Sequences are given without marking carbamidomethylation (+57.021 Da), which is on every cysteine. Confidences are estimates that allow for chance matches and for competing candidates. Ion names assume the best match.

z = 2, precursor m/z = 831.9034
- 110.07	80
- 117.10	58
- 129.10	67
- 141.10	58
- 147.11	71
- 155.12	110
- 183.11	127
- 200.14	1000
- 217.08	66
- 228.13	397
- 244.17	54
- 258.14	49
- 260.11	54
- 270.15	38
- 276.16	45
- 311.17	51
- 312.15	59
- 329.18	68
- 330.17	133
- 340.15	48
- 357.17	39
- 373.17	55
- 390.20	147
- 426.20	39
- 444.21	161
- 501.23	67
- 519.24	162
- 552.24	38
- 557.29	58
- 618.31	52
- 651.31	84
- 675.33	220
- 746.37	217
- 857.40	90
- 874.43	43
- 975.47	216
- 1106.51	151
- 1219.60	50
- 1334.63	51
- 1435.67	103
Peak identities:
ion	m/z
y1 +K	147.11
y2 +E	276.16
y3 +N	390.20
y4 +E	519.24
y5 +V	618.31
y6 +G	675.33
y7 +A	746.37
y8 +Q	874.43
y9 +T	975.47
y10 +M	1106.51
y11 +L	1219.60
y12 +D	1334.63
y13 +T	1435.67
b2 +NI	228.13
b3 +T	329.18
b4 +D	444.21
b5 +L	557.29
y1-H2O	129.10
y2-H2O	258.14
y3-NH3	373.17
y4-H2O	501.23
y8-NH3	857.40
b3-H2O	311.17
b3-NH3	312.15
b4-H2O	426.20
a2	200.14
TD internal	217.08
ITD internal	330.17
Proposed sequence: NITDLMTQAGVENEK [99%]
Calculated mass: 1661.7931 Da | Intensity explained: 83% | Backbone bonds with an ion: 13 of 14

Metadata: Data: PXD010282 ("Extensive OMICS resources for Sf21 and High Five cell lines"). Species in the dataset: Spodoptera frugiperda and Trichoplusia ni. Digest: trypsin. Multiply charged fragments may be listed at their singly charged m/z, since the data were charge-deconvoluted.